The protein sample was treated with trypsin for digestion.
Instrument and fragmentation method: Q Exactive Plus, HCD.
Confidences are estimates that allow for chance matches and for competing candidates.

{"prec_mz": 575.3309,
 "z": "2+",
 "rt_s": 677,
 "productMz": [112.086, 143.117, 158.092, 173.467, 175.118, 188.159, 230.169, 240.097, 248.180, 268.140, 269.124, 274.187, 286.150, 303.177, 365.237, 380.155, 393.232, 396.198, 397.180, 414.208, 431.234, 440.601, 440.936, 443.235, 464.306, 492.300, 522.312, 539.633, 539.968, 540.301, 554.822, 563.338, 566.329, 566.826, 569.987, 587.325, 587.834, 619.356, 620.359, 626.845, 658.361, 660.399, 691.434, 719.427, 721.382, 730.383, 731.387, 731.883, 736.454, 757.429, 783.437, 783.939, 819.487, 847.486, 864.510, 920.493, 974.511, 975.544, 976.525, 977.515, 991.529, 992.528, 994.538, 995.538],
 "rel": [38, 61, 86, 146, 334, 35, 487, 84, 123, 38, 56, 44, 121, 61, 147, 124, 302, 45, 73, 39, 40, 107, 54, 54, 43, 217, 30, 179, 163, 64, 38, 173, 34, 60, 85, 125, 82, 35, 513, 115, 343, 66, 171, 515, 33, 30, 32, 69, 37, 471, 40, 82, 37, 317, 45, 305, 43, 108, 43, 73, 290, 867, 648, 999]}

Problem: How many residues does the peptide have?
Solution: Number of residues: 8.

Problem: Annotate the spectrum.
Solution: b5 719.43; b4 620.36; intact tag 230.17; y7 757.43; y6 658.36; y1 175.12; b6 847.49; b1 393.23; b2 492.30; b3 563.34; a5 691.43; a1 365.24; y5 587.33; y2-NH3 286.15; b7 975.54; y1-NH3 158.09; y2 303.18; a2 464.31; y3 431.23; y3-NH3 414.21; Imm-R-NH3 112.09; a6 819.49; p-H2O^2 566.33

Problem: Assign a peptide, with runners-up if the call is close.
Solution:
  [+229.1629]-YVAGVQQR 99%